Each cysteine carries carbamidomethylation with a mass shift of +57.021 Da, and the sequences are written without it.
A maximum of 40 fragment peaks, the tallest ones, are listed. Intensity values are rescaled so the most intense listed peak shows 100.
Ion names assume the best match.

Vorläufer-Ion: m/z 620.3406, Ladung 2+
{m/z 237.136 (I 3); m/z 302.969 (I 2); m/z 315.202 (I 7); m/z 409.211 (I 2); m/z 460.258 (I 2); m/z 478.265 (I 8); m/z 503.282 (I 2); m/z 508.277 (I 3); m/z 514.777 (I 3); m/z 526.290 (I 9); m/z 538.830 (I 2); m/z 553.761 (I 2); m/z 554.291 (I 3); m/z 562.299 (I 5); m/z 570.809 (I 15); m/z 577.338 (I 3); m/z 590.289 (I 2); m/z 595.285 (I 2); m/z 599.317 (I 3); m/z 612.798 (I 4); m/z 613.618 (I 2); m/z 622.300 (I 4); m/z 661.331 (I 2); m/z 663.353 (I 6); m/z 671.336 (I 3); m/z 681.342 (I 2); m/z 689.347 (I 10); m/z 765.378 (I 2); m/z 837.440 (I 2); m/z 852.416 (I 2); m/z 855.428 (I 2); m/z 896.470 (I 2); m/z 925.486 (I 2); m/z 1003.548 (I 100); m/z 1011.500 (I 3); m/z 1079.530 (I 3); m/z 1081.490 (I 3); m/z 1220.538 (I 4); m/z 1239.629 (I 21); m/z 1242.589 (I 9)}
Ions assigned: 315.202 y3 +PAK | 478.265 y4 +Y | 577.338 y5 +V | 1003.548 y9 | 570.809 y10++ +H | 237.136 b2 +VH | 562.299 b5 +PQ(deam)V | 663.353 b6 +T | 925.486 b8 +VY | 460.258 y4-H2O | 526.290 internal PQ(deam)VTV
Matches:
* VHPQ(deam)VTVYPAK, 95%
Formula: C58H90N14O16; Calculated mass: 1238.6659 Da; Error: +0.6 ppm; Bond coverage: 6 of 10; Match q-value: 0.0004; Protein's organism: Homo sapiens; Neutral mass: 1238.667 Da

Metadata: Sample from Homo sapiens. Peptides were generated by digestion with trypsin. Run on maXis.